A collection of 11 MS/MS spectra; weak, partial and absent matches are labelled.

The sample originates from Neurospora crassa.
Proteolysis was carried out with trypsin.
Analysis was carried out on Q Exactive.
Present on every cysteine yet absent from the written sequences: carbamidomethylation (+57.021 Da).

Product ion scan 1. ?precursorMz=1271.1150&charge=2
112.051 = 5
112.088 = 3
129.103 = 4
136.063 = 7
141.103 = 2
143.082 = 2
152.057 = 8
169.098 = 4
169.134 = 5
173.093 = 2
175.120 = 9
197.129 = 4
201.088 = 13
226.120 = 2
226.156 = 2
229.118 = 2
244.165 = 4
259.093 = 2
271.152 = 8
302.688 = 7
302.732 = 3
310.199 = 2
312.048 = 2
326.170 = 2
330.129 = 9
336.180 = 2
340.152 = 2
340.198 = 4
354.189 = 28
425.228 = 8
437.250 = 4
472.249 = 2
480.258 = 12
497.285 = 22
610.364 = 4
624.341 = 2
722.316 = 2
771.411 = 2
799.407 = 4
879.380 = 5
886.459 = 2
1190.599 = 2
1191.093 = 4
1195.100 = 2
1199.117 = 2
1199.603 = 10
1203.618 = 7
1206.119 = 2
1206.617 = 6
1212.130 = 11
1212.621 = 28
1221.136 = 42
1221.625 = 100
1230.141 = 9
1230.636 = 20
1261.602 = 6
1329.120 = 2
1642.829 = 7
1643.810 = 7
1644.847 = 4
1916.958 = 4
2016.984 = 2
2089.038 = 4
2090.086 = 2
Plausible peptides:
1. RNT[+79.9663]ATSSVPSSGITSSSSAALPPQR picked at isotope +2 | likely, 75%
2. RNTATS[+79.9663]SVPSSGITSSSSAALPPQR picked at isotope +2 | unlikely, 5%
Localization is not certain.
Peaks accounted for (top candidate): 175.120 y1+ +R | 497.285 y4+ +PPQ | 610.364 y5+ +L | 1642.829 y17+ | 2016.984 y21+ | 271.152 b2+ +RN | 480.258 y4-NH3+ | 354.189 b3-H3PO4+ | 425.228 b4-H3PO4+ | 799.407 b8-H3PO4+ | 879.380 b8-H2O+ | 1221.136 p-H3PO4++ | 1261.602 p-NH3++ | 112.088 immonium R-NH3

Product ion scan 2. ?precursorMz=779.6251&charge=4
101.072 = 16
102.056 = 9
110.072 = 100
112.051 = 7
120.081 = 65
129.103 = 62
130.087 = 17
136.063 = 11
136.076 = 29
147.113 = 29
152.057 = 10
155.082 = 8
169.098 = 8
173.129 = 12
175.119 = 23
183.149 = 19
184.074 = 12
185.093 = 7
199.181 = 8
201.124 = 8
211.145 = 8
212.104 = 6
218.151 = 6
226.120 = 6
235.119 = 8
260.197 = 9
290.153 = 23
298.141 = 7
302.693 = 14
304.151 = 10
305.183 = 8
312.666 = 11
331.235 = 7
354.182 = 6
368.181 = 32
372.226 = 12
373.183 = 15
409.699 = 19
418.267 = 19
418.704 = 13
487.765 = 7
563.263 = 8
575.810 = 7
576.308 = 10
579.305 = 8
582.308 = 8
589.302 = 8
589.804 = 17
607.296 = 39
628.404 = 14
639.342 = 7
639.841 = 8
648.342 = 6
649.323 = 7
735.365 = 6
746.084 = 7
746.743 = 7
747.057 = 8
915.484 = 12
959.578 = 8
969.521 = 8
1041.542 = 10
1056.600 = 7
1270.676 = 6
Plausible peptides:
1. SREPHQTYGSLSTFHGTGAFGTS[+79.9663]PISALK picked at isotope +1 | unlikely, 30%
2. SREPHQTYGS[+79.9663]LSTFHGTGAFGTSPISALK picked at isotope +1 | unlikely, 25%
3. SREPHQT[+79.9663]YGSLSTFHGTGAFGTSPISALK picked at isotope +1 | unlikely, 10%
4. SREPHQTYGSLSTFHGTGAFGT[+79.9663]SPISALK picked at isotope +1 | unlikely, 10%
Localization is not certain.
Peaks accounted for (top candidate): 147.113 y1+ +K | 260.197 y2+ +L | 331.235 y3+ +A | 418.267 y4+ +S | 628.404 y6+ +PI | 373.183 b3+ +SRE | 607.296 b5+ +PH | 304.151 b5++ | 368.181 b6++ +Q | 418.704 b7++ +T | 129.103 y1-H2O+ | 130.087 y1-NH3+ | 201.124 y4-NH3++ | 409.699 b7-H2O++ | 563.263 b10-H2O++ | 579.305 a5+ | 183.149 PI-CO internal | 211.145 PI internal | 235.119 PH internal | 101.072 immonium Q | 102.056 immonium E | 110.072 immonium H | 120.081 immonium F | 136.076 immonium Y

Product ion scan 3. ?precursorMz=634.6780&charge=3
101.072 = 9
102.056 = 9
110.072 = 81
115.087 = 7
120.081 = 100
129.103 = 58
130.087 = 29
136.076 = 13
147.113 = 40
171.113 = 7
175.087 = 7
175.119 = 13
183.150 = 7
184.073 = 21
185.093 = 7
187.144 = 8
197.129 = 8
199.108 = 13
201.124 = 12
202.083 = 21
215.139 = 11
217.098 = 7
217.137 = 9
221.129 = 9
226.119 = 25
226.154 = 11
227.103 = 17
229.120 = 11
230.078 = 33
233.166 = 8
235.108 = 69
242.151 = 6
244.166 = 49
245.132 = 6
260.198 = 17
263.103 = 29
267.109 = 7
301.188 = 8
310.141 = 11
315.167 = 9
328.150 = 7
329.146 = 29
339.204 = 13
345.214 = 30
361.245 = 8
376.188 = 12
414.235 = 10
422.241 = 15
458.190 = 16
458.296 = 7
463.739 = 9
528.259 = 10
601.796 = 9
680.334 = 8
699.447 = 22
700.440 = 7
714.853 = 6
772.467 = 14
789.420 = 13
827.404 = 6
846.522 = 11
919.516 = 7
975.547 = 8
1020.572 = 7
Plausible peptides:
1. DFIKDAVHEFPQLTIK picked at isotope +1 | confident, 99%
Peaks accounted for: 147.113 y1+ +K | 260.198 y2+ +I | 361.245 y3+ +T | 699.447 y6+ +PQL | 846.522 y7+ +F | 975.547 y8+ +E | 263.103 b2+ +DF | 376.188 b3+ +I | 789.420 b7+ | 463.739 b8++ +H | 528.259 b9++ +E | 601.796 b10++ +F | 129.103 y1-H2O+ | 130.087 y1-NH3+ | 235.108 a2+ | 171.113 AV internal | 187.144 LT-CO internal | 197.129 LT-H2O internal | 215.139 LT internal | 226.119 PQ internal | 242.151 QL internal | 267.109 HE internal | 315.167 KDA internal | 339.204 PQL internal | 414.235 KDAV internal | 101.072 immonium Q | 102.056 immonium E | 110.072 immonium H | 120.081 immonium F

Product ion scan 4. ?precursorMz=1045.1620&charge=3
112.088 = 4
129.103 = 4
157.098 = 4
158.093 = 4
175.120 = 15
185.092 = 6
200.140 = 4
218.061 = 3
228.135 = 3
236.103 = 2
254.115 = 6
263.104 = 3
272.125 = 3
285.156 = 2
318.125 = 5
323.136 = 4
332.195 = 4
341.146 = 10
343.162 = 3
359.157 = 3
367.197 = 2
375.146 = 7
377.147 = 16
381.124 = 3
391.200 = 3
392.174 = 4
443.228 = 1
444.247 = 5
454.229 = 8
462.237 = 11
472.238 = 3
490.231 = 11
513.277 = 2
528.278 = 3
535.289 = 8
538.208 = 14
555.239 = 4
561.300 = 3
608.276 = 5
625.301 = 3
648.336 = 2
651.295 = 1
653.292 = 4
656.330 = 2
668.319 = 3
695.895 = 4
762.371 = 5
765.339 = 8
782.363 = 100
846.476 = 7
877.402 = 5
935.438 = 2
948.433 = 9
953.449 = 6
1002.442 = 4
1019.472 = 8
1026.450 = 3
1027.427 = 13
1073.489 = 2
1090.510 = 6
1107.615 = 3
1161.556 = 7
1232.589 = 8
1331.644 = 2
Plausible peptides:
1. SPSSITTNDQDQKEQAAVAAAAADNSTQNAK picked at isotope +1 | probable, 90%
Peaks accounted for: 332.195 y3+ +NAK | 561.300 y5+ +TQ | 648.336 y6+ +S | 762.371 y7+ +N | 877.402 y8+ +D | 948.433 y9+ +A | 1019.472 y10+ +A | 1090.510 y11+ +A | 1161.556 y12+ +A | 1232.589 y13+ +A | 1331.644 y14+ +V | 185.092 b2+ +SP | 272.125 b3+ +S | 359.157 b4+ +S | 472.238 b5+ +I | 129.103 y1-H2O+ | 200.140 y2-H2O+ | 443.228 y4-NH3+ | 1002.442 y10-NH3+ | 1073.489 y11-NH3+ | 608.276 y13-NH3++ | 254.115 b3-H2O+ | 341.146 b4-H2O+ | 454.229 b5-H2O+ | 656.330 b7-H2O+ | 157.098 a2+ | 444.247 a5+ | 285.156 AAAA internal

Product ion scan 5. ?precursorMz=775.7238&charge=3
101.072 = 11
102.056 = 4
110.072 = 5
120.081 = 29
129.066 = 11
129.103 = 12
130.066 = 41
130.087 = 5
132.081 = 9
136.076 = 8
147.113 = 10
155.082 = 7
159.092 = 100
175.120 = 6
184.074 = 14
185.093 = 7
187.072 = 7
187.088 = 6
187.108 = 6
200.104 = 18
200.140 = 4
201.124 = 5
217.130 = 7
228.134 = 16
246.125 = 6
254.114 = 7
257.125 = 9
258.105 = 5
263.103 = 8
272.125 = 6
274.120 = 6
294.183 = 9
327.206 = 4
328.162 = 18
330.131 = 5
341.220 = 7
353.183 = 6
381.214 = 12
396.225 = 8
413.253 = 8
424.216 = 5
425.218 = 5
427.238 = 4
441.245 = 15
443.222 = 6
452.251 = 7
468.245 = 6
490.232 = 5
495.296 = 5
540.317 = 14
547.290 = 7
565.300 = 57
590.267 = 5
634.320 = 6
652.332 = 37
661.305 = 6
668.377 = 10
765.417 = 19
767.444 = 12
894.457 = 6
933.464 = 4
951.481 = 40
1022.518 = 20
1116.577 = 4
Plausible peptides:
1. AGAQIVQVFDSWAGELSPSSFK picked at isotope +1 | confident, 99%
Peaks accounted for: 147.113 y1+ +K | 294.183 y2+ +F | 381.214 y3+ +S | 468.245 y4+ +S | 565.300 y5+ +P | 652.332 y6+ +S | 765.417 y7+ +L | 894.457 y8+ +E | 951.481 y9+ +G | 1022.518 y10+ +A | 129.066 b2+ +AG | 200.104 b3+ +A | 328.162 b4+ +Q | 441.245 b5+ +I | 540.317 b6+ +V | 668.377 b7+ +Q | 767.444 b8+ +V | 1116.577 b11+ +FDS | 129.103 y1-H2O+ | 130.087 y1-NH3+ | 547.290 y5-H2O+ | 634.320 y6-H2O+ | 933.464 y9-H2O+ | 424.216 b5-NH3+ | 101.072 a2+ | 413.253 a5+ | 185.093 SP internal | 187.072 GE internal | 200.140 VQ-CO internal | 201.124 LS internal | 228.134 VQ internal | 246.125 SW-CO internal | 254.114 SPS-H2O internal | 257.125 GAQ internal | 263.103 FD internal | 272.125 SPS internal | 274.120 SW internal | 327.206 VQV internal | 341.220 QIV internal | 490.232 QVFD internal | 102.056 immonium E | 120.081 immonium F | 159.092 immonium W

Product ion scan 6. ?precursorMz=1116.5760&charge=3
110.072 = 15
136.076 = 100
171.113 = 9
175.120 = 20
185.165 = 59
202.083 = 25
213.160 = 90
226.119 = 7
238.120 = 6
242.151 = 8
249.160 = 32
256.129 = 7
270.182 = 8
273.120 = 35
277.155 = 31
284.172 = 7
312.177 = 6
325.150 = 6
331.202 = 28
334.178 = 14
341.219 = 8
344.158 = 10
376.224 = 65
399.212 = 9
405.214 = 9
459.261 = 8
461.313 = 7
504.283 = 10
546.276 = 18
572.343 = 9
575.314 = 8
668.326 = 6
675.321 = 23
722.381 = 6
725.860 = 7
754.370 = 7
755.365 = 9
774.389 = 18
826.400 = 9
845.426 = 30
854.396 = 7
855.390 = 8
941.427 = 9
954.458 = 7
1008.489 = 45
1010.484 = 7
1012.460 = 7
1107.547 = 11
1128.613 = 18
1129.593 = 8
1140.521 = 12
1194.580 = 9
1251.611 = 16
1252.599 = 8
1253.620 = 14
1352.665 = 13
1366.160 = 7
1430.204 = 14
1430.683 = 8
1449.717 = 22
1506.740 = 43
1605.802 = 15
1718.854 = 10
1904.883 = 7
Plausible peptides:
1. VLYLGAASGTSVSHVADIVGPTGSVYAVEFSHR picked at isotope +1 | confident, 99%
Peaks accounted for: 175.120 y1+ +R | 312.177 y2+ +H | 399.212 y3+ +S | 546.276 y4+ +F | 675.321 y5+ +E | 774.389 y6+ +V | 845.426 y7+ +A | 1008.489 y8+ +Y | 1107.547 y9+ +V | 1194.580 y10+ +S | 1251.611 y11+ +G | 1352.665 y12+ +T | 1449.717 y13+ +P | 1506.740 y14+ +G | 1605.802 y15+ +V | 1718.854 y16+ +I | 213.160 b2+ +VL | 376.224 b3+ +Y | 668.326 y12-NH3++ | 185.165 a2+ | 171.113 LG internal | 238.120 GPT-H2O internal | 242.151 LGA internal | 249.160 LY-CO internal | 256.129 GPT internal | 270.182 IVG internal | 277.155 LY internal | 334.178 YLG internal | 405.214 YLGA internal | 110.072 immonium H | 136.076 immonium Y

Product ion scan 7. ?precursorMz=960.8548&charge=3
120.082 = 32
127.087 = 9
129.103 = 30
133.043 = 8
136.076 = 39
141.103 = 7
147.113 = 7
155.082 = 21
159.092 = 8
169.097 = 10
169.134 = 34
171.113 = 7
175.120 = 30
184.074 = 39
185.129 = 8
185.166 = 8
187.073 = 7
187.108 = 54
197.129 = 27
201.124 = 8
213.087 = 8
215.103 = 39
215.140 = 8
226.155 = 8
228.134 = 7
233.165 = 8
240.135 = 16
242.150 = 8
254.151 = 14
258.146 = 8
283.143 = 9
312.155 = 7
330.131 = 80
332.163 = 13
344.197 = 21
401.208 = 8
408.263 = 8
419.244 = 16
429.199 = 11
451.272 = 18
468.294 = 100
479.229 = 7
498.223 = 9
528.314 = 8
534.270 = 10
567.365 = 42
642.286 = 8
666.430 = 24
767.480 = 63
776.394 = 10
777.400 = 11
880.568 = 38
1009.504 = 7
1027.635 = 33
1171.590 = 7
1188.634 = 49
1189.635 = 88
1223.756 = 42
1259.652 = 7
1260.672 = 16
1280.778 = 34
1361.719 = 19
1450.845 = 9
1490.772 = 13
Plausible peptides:
1. EKPAYFYSCVIAGLGPVFLTVVPPVR picked at isotope +1 | probable, 90%
Peaks accounted for: 175.120 y1+ +R | 468.294 y4+ +PPV | 567.365 y5+ +V | 666.430 y6+ +V | 767.480 y7+ +T | 880.568 y8+ +L | 1027.635 y9+ +F | 1223.756 y11+ +PV | 1280.778 y12+ +G | 258.146 b2+ +EK | 451.272 y4-NH3+ | 240.135 b2-H2O+ | 169.097 b3-H2O++ | 228.134 GLG internal | 242.150 IAG internal | 254.151 GPV internal | 332.163 PAY internal | 344.197 PVF internal | 479.229 PAYF internal | 120.082 immonium F | 133.043 immonium C(cam) | 136.076 immonium Y

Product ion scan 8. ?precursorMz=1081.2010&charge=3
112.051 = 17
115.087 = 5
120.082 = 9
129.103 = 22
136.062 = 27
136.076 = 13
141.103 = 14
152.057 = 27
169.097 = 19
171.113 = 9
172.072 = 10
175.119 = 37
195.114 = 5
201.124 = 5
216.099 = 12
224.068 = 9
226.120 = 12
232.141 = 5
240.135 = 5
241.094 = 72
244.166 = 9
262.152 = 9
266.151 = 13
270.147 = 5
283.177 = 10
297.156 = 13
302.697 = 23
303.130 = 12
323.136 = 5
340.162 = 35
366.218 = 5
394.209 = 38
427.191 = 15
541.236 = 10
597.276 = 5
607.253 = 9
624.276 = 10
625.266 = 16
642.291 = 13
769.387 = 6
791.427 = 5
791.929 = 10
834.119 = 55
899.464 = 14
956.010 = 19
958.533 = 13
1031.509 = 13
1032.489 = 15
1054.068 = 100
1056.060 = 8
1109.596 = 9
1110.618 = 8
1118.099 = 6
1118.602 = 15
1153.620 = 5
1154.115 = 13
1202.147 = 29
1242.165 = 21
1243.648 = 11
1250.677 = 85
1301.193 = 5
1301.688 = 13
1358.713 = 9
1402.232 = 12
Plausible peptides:
1. NGS[+79.9663]VSNTPPAQPVLESGPQNARPASSLAVSAR picked at isotope +2 | likely, 80%
2. NGSVS[+79.9663]NTPPAQPVLESGPQNARPASSLAVSAR picked at isotope +2 | unlikely, 10%
Localization is not certain.
Peaks accounted for (top candidate): 175.119 y1+ +R | 958.533 y10+ | 791.427 y16++ | 899.464 y18++ +ES | 956.010 y19++ +L | 1054.068 y21++ +PV | 1118.099 y22++ +Q | 1153.620 y23++ +A | 1202.147 y24++ +P | 1250.677 y25++ +P | 1301.193 y26++ +T | 172.072 b2+ +NG | 1242.165 y25-NH3++ | 241.094 b3-H3PO4+ | 340.162 b4-H3PO4+ | 427.191 b5-H3PO4+ | 541.236 b6-H3PO4+ | 642.291 b7-H3PO4+ | 141.103 PA-CO internal | 169.097 PA internal | 171.113 AV internal | 195.114 PP internal | 201.124 SL internal | 216.099 NT internal | 226.120 QP internal | 266.151 PPA internal | 297.156 PAQ internal | 303.130 SNT internal | 394.209 PPAQ internal | 791.929 y16++ M+1 | 1118.602 y22++ M+1 | 1154.115 y23++ M+1 | 1301.688 y26++ M+1

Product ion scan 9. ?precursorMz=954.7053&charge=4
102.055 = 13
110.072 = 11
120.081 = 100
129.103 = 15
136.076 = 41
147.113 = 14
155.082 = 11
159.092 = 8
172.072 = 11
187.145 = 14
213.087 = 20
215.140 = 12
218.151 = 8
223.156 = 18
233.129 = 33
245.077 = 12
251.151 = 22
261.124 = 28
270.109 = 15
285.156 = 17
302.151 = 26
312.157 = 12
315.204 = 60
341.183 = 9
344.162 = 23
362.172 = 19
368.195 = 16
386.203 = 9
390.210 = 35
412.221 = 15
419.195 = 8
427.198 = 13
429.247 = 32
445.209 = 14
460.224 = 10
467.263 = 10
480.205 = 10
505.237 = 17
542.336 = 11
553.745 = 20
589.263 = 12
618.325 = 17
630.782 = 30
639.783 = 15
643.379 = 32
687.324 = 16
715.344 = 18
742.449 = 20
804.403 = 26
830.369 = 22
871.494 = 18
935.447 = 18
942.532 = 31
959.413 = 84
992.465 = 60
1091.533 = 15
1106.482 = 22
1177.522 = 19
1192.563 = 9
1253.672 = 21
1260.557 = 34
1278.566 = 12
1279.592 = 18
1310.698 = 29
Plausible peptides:
1. HIATYEDEFATLAGDSSAPYTTYGPDVAEVTINPAK picked at isotope +1 | confident, 99%
Peaks accounted for: 147.113 y1+ +K | 218.151 y2+ +A | 315.204 y3+ +P | 429.247 y4+ +N | 542.336 y5+ +I | 643.379 y6+ +T | 742.449 y7+ +V | 871.494 y8+ +E | 942.532 y9+ +A | 1253.672 y12+ +PDV | 1310.698 y13+ +G | 251.151 b2+ +HI | 715.344 b6+ | 830.369 b7+ +D | 959.413 b8+ +E | 480.205 b8++ | 1106.482 b9+ +F | 553.745 b9++ | 1177.522 b10+ +A | 589.263 b10++ | 1278.566 b11+ +T | 639.783 b11++ | 129.103 y1-H2O+ | 412.221 y4-NH3+ | 1260.557 b11-H2O+ | 630.782 b11-H2O++ | 687.324 b12-H2O++ | 223.156 a2+ | 155.082 GP internal | 187.145 TL-CO internal | 213.087 PD internal | 215.140 TL internal | 233.129 PY-CO internal | 245.077 ED internal | 261.124 PY internal | 270.109 GPD internal | 312.157 PDV internal | 344.162 PYT-H2O internal | 362.172 PYT internal | 419.195 SAPY internal | 102.055 immonium E | 110.072 immonium H | 120.081 immonium F | 136.076 immonium Y

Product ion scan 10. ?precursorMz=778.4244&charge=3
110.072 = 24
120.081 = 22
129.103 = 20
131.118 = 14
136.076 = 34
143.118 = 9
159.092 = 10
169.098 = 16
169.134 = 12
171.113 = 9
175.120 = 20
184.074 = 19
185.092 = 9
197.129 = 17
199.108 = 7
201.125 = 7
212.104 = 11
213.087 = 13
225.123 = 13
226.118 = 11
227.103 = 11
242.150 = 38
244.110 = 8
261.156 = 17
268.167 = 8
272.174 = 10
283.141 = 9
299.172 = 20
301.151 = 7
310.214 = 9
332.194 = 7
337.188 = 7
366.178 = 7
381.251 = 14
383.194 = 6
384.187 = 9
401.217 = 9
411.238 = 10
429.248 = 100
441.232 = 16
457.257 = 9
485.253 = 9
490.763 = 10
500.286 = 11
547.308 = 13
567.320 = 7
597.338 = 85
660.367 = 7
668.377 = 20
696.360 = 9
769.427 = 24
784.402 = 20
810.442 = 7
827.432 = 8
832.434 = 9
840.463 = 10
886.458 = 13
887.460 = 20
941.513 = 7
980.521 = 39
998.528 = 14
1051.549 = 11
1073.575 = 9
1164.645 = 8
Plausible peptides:
1. IQGWIDAPVLAVAGTATAPAPAGGK picked at isotope +1 | confident, 99%
Peaks accounted for: 261.156 y3+ +GGK | 332.194 y4+ +A | 429.248 y5+ +P | 500.286 y6+ +A | 597.338 y7+ +P | 668.377 y8+ +A | 769.427 y9+ +T | 840.463 y10+ +A | 941.513 y11+ +T | 998.528 y12+ +G | 242.150 b2+ +IQ | 299.172 b3+ +G | 485.253 b4+ +W | 784.402 b7+ +IDA | 980.521 b9+ +PV | 1164.645 b11+ +LA | 129.103 y1-H2O+ | 490.763 y12-H2O++ | 1051.549 y13-H2O+ | 225.123 b2-NH3+ | 457.257 a4+ | 143.118 AV-CO internal | 169.098 AP internal | 169.134 PV-CO internal | 171.113 AV internal | 197.129 PV internal | 226.118 PAG internal | 244.110 GW internal | 268.167 APV internal | 283.141 PAGG internal | 301.151 AGTA internal | 310.214 PVL internal | 337.188 APAP internal | 381.251 APVL internal | 383.194 DAPV internal | 159.092 immonium W

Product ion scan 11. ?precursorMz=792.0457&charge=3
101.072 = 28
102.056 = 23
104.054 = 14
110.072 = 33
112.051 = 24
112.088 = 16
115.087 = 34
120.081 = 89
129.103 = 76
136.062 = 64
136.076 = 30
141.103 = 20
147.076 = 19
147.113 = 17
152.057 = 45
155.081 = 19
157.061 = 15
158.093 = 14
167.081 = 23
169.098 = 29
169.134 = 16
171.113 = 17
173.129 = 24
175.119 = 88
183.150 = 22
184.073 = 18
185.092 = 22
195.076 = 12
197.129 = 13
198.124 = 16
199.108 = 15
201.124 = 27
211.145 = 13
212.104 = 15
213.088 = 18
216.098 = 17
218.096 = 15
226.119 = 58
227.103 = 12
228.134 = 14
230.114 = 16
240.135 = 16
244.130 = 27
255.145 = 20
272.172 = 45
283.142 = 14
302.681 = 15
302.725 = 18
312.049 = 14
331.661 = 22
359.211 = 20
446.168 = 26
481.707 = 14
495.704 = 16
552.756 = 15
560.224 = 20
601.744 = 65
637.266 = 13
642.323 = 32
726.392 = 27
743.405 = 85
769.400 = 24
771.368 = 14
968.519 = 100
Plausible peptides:
1. RRS[+79.9663]S[+79.9663]IMVETALPQPSVTSPR picked at isotope +2 | probable, 90%
Peaks accounted for: 175.119 y1+ +R | 272.172 y2+ +P | 743.405 y7+ | 968.519 y9+ +PQ | 446.168 b6++ | 495.704 b7++ +V | 560.224 b8++ +E | 158.093 y1-NH3+ | 255.145 y2-NH3+ | 331.661 b5-H3PO4++ | 601.744 b9-H2O++ | 637.266 b10-H2O++ | 101.072 immonium Q | 102.056 immonium E | 104.054 immonium M | 112.088 immonium R-NH3